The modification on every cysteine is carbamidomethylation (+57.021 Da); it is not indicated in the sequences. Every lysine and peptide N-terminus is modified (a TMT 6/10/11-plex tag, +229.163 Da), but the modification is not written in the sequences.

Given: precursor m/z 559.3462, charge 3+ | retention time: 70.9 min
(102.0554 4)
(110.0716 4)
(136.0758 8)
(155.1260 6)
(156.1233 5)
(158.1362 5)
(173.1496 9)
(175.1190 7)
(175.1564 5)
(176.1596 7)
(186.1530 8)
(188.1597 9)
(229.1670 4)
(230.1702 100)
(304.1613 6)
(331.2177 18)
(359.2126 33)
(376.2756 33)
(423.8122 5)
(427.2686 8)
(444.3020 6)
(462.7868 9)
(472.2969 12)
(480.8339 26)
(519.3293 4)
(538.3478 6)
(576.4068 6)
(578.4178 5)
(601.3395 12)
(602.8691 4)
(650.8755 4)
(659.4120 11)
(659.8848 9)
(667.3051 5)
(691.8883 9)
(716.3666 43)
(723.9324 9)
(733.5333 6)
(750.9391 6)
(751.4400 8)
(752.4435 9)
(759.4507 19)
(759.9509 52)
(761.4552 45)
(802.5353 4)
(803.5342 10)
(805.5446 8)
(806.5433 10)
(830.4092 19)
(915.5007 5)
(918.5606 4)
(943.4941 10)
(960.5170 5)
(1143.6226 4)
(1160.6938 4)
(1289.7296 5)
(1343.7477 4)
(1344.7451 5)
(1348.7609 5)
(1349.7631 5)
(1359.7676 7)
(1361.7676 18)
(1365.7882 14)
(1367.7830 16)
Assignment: ELEDNLKK
Confidence in the match: 99%
Theoretical neutral mass: 1675.0125 Da | Cleavages seen: 7 of 7 | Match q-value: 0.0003 | Organism: Mus musculus | Observed mass: 1675.017 Da | Order taken from the database: none
Ion assignments: 376.2756 = y1; 733.5333 = y2; 423.8122 = y3(2+); 480.8339 = y4(2+); 538.3478 = y5(2+); 602.8691 = y6(2+); 659.4120 = y7(2+); 359.2126 = b1; 472.2969 = b2; 601.3395 = b3; 716.3666 = b4; 830.4092 = b5; 943.4941 = b6; 650.8755 = b7(2+); 331.2177 = a1; 444.3020 = a2; 915.5007 = a6; 102.0554 = immonium E; 230.1702 = tag ion

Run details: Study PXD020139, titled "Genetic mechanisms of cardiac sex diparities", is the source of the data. Sample species: Mus musculus. Recorded for this sample: material: heart; mixed conditions: sexes and strains or genotypes in one TMT set; fraction: 3. Cleavage enzyme: trypsin. Spectra were acquired by HCD fragmentation; the instrument was Q Exactive HF.